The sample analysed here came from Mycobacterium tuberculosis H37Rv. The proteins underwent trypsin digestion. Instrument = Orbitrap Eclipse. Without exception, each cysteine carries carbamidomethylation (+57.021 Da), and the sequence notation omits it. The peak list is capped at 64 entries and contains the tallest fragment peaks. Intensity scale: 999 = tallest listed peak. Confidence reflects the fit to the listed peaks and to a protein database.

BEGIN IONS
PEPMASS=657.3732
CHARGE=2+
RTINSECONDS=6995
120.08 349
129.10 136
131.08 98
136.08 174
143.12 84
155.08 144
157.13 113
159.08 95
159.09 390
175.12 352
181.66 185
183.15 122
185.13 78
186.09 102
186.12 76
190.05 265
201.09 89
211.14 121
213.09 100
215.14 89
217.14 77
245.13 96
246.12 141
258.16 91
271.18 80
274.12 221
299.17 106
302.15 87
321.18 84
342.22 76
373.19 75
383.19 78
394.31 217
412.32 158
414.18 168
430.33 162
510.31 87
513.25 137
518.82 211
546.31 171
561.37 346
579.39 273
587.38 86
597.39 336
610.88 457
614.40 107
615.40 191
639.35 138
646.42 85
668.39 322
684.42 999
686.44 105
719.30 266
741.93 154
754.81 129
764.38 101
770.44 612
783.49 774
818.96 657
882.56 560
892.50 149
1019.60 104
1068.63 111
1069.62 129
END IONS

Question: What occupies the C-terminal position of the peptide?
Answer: Arginine [R].

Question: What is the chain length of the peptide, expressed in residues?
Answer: 11 amino acid residues.

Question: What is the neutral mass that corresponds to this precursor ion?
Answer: 1312.732 Da, found by subtracting 1.00728 from the m/z and multiplying the difference by 2.

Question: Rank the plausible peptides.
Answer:
* SASWVVPLLWR | secure

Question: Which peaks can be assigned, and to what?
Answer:
| m/z | ion |
|---|---|
| 131.08 | a2 |
| 159.08 | b2 |
| 159.09 | W immonium |
| 175.12 | y1 |
| 373.19 | internal SWV |
| 414.18 | b4-H2O |
| 510.31 | internal PLLW |
| 513.25 | b5-H2O |
| 684.42 | y5 |
| 783.49 | y6 |
| 882.56 | y7 |
| 1068.63 | y8 |
| 1069.62 | y8 iso1 |

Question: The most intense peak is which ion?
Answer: The peak at m/z 684.42 is assigned to y5, which represents the last 5 residues (PLLWR), charge 1+.

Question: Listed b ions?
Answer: b2.

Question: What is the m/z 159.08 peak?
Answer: m/z 159.08 corresponds to b2, i.e. the first 2 residues (SA), charge 1+.